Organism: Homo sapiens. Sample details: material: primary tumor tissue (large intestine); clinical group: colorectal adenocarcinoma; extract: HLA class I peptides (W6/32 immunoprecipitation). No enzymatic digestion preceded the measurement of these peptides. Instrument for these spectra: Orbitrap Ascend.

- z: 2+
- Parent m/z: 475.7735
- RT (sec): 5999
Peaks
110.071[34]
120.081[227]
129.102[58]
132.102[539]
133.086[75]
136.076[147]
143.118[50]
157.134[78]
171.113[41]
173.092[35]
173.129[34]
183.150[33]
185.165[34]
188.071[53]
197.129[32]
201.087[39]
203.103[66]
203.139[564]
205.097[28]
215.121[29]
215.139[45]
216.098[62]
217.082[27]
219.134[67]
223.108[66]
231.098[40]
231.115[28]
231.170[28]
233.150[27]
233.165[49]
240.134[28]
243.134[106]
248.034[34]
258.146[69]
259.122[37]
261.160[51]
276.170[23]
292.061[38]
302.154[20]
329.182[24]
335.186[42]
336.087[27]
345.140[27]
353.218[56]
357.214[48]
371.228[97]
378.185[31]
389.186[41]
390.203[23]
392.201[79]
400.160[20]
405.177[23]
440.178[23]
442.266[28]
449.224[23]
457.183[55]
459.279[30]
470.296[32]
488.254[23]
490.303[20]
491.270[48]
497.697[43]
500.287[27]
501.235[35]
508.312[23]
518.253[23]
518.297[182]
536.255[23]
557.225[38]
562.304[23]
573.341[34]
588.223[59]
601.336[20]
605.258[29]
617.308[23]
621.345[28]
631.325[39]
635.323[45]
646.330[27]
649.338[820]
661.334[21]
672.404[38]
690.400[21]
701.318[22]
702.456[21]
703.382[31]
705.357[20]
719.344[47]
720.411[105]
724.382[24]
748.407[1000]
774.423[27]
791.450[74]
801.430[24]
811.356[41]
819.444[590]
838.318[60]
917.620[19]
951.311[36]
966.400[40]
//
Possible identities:
#1 KEIFMVAL (0.99)
Modifications: none
Monoisotopic mass: 949.5307 Da
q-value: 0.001
Protein match: Proteasome activator complex subunit 4 (PSME4, Q14997)
Taxon: Homo sapiens
Neutral mass: 949.532 Da
Residues whose order the peaks leave open: K1-E2
Fragment ions:
m/z 132.102: y1
m/z 203.139: y2
m/z 258.146: b2
m/z 371.228: b3
m/z 518.297: b4
m/z 649.338: b5
m/z 748.407: b6
m/z 819.444: b7
m/z 240.134: b2-H2O
m/z 353.218: b3-H2O
m/z 500.287: b4-H2O
m/z 631.325: b5-H2O
m/z 801.430: b7-H2O
m/z 490.303: a4
m/z 621.345: a5
m/z 720.411: a6
m/z 791.450: a7
m/z 143.118: int(VA-CO)
m/z 171.113: int(VA)
m/z 215.139: int(EI-CO)
m/z 231.115: int(MV)
m/z 233.165: int(IF-CO)
m/z 243.134: int(EI)
m/z 261.160: int(IF)
m/z 302.154: int(MVA)
m/z 378.185: int(FMV)
m/z 390.203: int(EIF)
m/z 392.201: int(IFM)
m/z 449.224: int(FMVA)
m/z 491.270: int(IFMV)
m/z 120.081: imm(F)